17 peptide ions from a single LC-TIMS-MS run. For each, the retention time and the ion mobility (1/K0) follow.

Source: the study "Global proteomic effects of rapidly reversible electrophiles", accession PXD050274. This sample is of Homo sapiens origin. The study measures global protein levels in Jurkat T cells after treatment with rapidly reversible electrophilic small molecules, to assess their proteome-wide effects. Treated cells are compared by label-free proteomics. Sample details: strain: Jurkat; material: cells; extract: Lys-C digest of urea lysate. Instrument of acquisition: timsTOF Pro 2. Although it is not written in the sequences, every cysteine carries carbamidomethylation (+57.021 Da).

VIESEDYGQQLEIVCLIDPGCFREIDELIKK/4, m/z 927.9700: 49.8 min, 1/K0 1.055
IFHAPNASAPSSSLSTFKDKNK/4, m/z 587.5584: 24.8 min, 1/K0 0.904
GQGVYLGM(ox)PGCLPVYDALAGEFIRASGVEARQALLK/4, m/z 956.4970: 50.4 min, 1/K0 1.112
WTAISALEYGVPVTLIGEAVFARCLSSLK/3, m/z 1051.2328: 56.7 min, 1/K0 1.241
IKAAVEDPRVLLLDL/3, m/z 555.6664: 45.4 min, 1/K0 0.771
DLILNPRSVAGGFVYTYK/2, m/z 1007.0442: 40.9 min, 1/K0 1.165
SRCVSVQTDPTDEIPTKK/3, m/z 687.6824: 22.4 min, 1/K0 0.887
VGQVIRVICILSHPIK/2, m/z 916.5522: 37.9 min, 1/K0 1.142
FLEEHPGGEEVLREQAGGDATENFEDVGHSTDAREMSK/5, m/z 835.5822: 29.5 min, 1/K0 1.006
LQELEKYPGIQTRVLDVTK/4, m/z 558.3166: 32.0 min, 1/K0 0.856
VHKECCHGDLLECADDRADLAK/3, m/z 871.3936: 22.8 min, 1/K0 0.995
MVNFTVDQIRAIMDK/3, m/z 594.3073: 41.6 min, 1/K0 0.831
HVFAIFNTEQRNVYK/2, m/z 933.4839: 29.9 min, 1/K0 1.110
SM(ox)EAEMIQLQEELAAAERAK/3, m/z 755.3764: 38.9 min, 1/K0 0.971
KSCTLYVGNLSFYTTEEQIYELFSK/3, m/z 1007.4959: 51.4 min, 1/K0 1.031
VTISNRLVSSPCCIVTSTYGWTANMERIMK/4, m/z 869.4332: 43.9 min, 1/K0 1.042
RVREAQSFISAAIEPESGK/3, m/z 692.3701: 29.2 min, 1/K0 0.893